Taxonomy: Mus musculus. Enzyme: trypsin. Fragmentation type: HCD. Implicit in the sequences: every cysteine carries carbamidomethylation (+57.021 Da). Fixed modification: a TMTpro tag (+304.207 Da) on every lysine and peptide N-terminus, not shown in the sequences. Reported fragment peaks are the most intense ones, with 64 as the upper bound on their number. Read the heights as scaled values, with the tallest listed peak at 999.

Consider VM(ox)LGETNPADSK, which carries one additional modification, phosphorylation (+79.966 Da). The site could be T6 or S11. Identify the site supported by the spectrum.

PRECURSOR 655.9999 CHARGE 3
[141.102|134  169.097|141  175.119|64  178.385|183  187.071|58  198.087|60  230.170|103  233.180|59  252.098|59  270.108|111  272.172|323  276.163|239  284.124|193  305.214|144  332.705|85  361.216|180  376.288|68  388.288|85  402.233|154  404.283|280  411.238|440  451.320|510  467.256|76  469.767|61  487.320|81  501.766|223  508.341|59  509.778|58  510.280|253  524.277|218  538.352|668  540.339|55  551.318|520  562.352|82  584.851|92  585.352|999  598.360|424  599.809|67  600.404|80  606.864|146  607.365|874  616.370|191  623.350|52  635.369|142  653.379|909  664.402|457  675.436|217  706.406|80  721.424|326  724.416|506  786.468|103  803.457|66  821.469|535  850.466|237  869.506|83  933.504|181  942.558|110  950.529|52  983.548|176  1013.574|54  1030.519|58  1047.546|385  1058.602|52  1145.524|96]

Modification site T6, peptide VM(ox)LGET(ph)NPADSK. The evidence from y2 at 538.352, y3 at 653.379 and y5 at 821.469 fits T6 and not S11.

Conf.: 99%
Explained peaks:
141.102  PA-CO internal
169.097  PA internal
187.071  GE internal
284.124  PAD internal
305.214  whole tag
376.288  a1
402.233  y5-H2O++
404.283  b1
411.238  y5++
451.320  y1
487.320  b2-CH4SO
509.778  y7-H3PO4++
538.352  y2
551.318  b2
600.404  b3-CH4SO
635.369  y3-H2O
653.379  y3
664.402  b3
706.406  y4-H2O
721.424  b4
724.416  y4
786.468  b5-CH4SO
803.457  y5-H2O
821.469  y5
850.466  b5
933.504  b6-H3PO4
1047.546  b7-H3PO4
1145.524  b7